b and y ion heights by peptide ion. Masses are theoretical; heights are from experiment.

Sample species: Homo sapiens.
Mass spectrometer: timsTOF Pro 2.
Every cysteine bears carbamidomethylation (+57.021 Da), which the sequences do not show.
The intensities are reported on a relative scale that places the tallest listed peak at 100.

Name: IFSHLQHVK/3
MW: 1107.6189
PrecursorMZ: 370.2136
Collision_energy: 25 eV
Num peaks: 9
246.18 59 y2
381.22 84 y6++
383.24 80 y3
424.74 96 y7++
498.27 100 y8++
511.30 78 y4
624.38 45 y5
761.44 19 y6
848.47 36 y7

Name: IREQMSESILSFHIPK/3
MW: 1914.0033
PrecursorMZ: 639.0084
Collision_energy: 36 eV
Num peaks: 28
244.17 38 y2
264.15 32 b4++
357.25 44 y3
399.24 26 b3
421.25 38 y7++
437.71 43 b7++
477.79 52 y8++
481.22 23 b8++
494.31 37 y4
521.31 34 y9++
527.29 43 b4
629.35 37 y11++
641.38 46 y5
658.33 50 b5
728.41 100 y6
745.37 32 b6
779.89 30 b13++
841.49 52 y7
874.41 24 b7
954.58 26 y8
961.44 88 b8
1041.61 25 y9
1074.52 42 b9
1170.65 23 y10
1187.61 18 b10
1257.68 10 y11
1274.64 20 b11
1421.71 3 b12

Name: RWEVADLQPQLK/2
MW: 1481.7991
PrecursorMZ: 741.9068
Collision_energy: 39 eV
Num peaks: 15
260.20 47 y2
343.19 54 b2
472.23 54 b3
485.31 100 y4
571.30 42 b4
613.37 68 y5
642.34 25 b5
726.45 36 y6
757.36 32 b6
841.48 66 y7
870.45 63 b7
998.51 71 b8
1223.62 22 b10
1326.71 38 y11
1336.70 48 b11

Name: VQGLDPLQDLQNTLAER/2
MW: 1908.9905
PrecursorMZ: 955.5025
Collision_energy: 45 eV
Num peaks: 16
285.16 66 b3
375.20 57 y3
398.24 33 b4
488.28 54 y4
513.27 100 b5
589.33 49 y5
703.37 57 y6
723.40 45 b7
831.43 39 y7
851.46 41 b8
944.52 56 y8
966.49 27 b9
1059.54 14 y9
1187.60 20 y10
1300.69 37 y11
1397.74 55 y12

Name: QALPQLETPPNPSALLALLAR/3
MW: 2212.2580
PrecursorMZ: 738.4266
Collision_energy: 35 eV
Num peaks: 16
246.16 56 y2
313.19 47 b3
359.24 36 y3
512.83 79 y10++
543.36 55 y5
651.38 46 b6
656.45 38 y6
666.90 100 y13++
769.53 43 y7
780.43 74 b7
840.57 40 y8
881.47 52 b8
951.05 68 y18++
1024.65 42 y10
1235.75 14 y12
1332.80 6 y13

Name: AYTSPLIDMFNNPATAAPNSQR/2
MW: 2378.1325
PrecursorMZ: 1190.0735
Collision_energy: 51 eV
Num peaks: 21
303.18 67 y2
390.21 28 y3
423.19 11 b4
601.31 89 y5
633.32 48 b6
672.34 73 y6
743.38 51 y7
746.41 100 b7
844.43 48 y8
861.44 28 b8
915.46 42 y9
992.48 38 b9
1012.52 48 y10
1126.56 33 y11
1139.54 30 b10
1240.60 39 y12
1253.59 57 b11
1367.63 77 b12
1387.67 29 y13
1535.72 19 b14
1633.74 33 y15

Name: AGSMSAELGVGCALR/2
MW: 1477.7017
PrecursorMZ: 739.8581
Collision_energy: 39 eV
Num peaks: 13
505.21 92 b6
519.27 47 y4
576.29 50 y5
634.25 81 b7
675.36 27 y6
732.38 100 y7
747.33 66 b8
804.36 77 b9
845.47 36 y8
974.51 48 y9
1045.55 71 y10
1132.58 44 y11
1191.51 8 b13

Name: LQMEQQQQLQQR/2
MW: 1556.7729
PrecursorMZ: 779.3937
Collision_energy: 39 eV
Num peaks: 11
544.32 37 y4
630.29 28 b5
758.35 28 b6
800.44 100 y6
886.41 51 b7
928.50 20 y7
1014.47 45 b8
1127.55 44 b9
1185.60 39 y9
1255.61 35 b10
1316.64 40 y10

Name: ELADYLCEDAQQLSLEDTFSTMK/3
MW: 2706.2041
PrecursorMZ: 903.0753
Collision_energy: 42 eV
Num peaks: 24
243.13 52 b2
314.17 65 b3
379.20 25 y3
429.20 35 b4
466.23 50 y4
536.26 40 y9++
592.26 58 b5
613.30 44 y5
705.35 44 b6
714.35 27 y6
764.37 6 y13++
829.38 100 y7
865.38 50 b7
958.42 56 y8
994.42 52 b8
1001.94 61 y17++
1071.50 33 y9
1109.45 53 b9
1158.53 71 y10
1180.48 44 b10
1197.53 34 y20++
1271.62 47 y11
1308.54 30 b11
1436.60 62 b12